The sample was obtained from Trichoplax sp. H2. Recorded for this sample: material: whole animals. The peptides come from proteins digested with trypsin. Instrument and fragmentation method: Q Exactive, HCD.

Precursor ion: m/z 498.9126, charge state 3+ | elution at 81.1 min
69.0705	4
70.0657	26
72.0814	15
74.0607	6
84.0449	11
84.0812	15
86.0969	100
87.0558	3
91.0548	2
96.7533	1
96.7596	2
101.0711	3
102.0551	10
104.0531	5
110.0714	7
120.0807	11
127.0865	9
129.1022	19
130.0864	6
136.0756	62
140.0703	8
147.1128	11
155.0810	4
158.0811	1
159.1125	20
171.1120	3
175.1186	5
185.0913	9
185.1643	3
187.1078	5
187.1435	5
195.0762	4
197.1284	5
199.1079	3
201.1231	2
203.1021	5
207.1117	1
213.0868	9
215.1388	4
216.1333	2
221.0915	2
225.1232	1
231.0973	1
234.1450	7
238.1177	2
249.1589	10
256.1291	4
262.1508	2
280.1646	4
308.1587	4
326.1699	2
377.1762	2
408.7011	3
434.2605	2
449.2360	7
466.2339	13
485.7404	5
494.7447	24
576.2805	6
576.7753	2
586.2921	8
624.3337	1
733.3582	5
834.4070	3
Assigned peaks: 70.0657 -> immonium P, 74.0607 -> y1++, 84.0449 -> immonium E-H2O, 84.0812 -> immonium K-NH3, 86.0969 -> immonium L/I, 101.0711 -> immonium Q, 102.0551 -> a1, 110.0714 -> immonium H, 120.0807 -> immonium F, 127.0865 -> int. GP-CO, 129.1022 -> y1-H2O, 130.0864 -> y1-NH3, 136.0756 -> immonium Y, 147.1128 -> y1, 155.0810 -> int. GP, 171.1120 -> int. PT-CO, 187.1435 -> int. TI-CO, 197.1284 -> int. TI-H2O, 199.1079 -> int. PT, 203.1021 -> a2, 213.0868 -> b2-H2O, 215.1388 -> int. TI, 216.1333 -> y2-H2O, 221.0915 -> int. YG, 225.1232 -> y4++, 231.0973 -> b2, 234.1450 -> y2, 238.1177 -> int. GPT-H2O, 256.1291 -> int. GPT, 326.1699 -> b3-H2O, 408.7011 -> y7-H2O++, 449.2360 -> y4, 466.2339 -> y8++, 485.7404 -> y9-H2O++, 494.7447 -> y9++, 576.2805 -> y10++, 586.2921 -> y5, 733.3582 -> y6, 834.4070 -> y7
Rank 1: ETIYGPTFHSQSK
Conf.: almost certain
Elemental formula: C67H99N17O22 | Precursor error: +0.6 ppm | Intensity explained: 78% | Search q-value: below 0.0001 | Source protein: Gamma-butyrobetaine dioxygenase (TRIADDRAFT_26039, B3RWF9) | Observed mass: 1493.716 Da